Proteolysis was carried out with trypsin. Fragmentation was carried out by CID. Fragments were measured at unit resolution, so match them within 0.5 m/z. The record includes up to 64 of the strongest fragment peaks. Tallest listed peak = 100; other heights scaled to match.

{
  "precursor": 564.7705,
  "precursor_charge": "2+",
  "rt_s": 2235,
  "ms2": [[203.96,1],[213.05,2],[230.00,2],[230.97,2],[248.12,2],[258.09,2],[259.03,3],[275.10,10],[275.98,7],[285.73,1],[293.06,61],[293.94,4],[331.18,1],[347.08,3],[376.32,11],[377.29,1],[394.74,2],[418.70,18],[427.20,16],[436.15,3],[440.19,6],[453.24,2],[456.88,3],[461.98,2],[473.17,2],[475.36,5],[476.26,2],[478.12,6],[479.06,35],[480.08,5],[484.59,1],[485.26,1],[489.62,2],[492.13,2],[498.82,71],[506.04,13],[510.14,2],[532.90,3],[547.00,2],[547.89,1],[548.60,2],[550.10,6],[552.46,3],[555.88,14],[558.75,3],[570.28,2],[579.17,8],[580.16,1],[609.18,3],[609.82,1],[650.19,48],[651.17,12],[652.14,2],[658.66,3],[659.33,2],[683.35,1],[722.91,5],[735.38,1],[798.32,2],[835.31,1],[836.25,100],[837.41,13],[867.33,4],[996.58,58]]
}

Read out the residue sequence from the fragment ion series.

Precursor m/z 564.7705, charge 2+, neutral mass 1127.526 Da.

y ladder from the C-terminus, baseline water + proton = 19.018:
y2 293.06: +274.04 = possibly C(+57.02) + N, or H + H (order not shown)
y3 479.06: +186.00 = W
y4 550.10: +71.04 = A
From the final y ion to the full peptide (MH+): 578.43 = possibly W + Y, after taking off the terminal +229.16 (order not shown)

Series: b; read from: N-terminus; start: a proton (1.007):
b2 478.12: +477.11 = possibly F + T, or M(+15.99) + T, after taking off the terminal +229.16 (order not shown)
b3 579.17: +101.05 = T
b4 650.19: +71.02 = A
b5 836.25: +186.06 = W
b6 996.58: +160.33 = C(+57.02)
Subtract the last b ion from the whole peptide (MH+, less water): 113.94 = N

So far the sequence reads <477.11>TAWC[Carbamidomethyl]N, with masses in place of the unread parts.

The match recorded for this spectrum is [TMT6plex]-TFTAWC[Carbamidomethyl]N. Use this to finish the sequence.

477.11 Da is [TMT6plex]-TF, whose residues add up to 477.279.
Whole peptide: calculated 1127.527 Da, measured 1127.526.

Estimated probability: 0.99
Matched peaks: 836.25 b5; 293.06 y2; 996.58 b6; 650.19 b4; 479.06 y3; 555.88 parent-H2O++; 837.41 b5 iso1; 275.10 y2-H2O; 579.17 b3; 478.12 b2; 550.10 y4; 480.08 y3 iso1; 461.98 y3-NH3; 580.16 b3 iso1